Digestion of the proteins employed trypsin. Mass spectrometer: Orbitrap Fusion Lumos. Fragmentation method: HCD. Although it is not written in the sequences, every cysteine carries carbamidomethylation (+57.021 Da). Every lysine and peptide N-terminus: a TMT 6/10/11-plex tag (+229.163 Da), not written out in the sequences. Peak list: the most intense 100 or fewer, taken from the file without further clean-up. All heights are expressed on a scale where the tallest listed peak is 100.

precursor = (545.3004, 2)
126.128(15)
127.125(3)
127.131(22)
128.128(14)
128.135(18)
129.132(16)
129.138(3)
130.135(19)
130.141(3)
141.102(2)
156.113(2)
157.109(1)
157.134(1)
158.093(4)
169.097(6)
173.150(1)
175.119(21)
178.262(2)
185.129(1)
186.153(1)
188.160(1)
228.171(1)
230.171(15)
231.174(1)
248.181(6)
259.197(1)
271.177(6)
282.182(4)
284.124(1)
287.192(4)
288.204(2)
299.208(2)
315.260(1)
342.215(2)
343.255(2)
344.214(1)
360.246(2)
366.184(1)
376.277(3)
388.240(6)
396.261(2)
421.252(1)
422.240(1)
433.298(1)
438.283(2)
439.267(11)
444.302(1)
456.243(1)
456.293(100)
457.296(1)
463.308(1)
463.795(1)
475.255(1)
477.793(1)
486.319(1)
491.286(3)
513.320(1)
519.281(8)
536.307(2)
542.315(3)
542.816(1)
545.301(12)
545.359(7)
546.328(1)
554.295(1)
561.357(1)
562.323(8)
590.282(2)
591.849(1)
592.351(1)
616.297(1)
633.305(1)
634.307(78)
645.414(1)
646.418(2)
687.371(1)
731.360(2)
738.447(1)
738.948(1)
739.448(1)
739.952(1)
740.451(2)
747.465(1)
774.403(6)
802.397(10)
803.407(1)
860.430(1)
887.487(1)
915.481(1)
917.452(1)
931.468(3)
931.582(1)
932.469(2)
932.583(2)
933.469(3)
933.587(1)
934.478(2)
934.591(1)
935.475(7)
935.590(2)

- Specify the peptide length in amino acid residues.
  Peptide length = 8 residues.

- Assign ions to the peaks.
  175.119: y1
288.204: y2
456.293: y4
287.192: b1
388.240: b2
519.281: b3
634.307: b4
731.360: b5
802.397: b6
915.481: b7
157.109: y1-H2O
158.093: y1-NH3
271.177: y2-NH3
342.215: y3-NH3
438.283: y4-H2O
439.267: y4-NH3
554.295: y5-NH3
616.297: b4-H2O
259.197: a1
360.246: a2
491.286: a3
774.403: a6
887.487: a7
545.301: precursor++
141.102: internal-PA-CO
157.134: internal-AL-CO
169.097: internal-PA
185.129: internal-AL
282.182: internal-PAL
284.124: internal-DPA
230.171: intact tag
126.128: tag reporter
127.125: tag reporter
127.131: tag reporter
128.128: tag reporter
128.135: tag reporter
129.132: tag reporter
129.138: tag reporter
130.135: tag reporter
130.141: tag reporter
231.174: intact tag iso1
457.296: y4 iso1
803.407: b6 iso1

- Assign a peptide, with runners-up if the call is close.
  GTMDPALR
Estimated probability: 99%

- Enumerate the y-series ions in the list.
  y1, y2 and y4.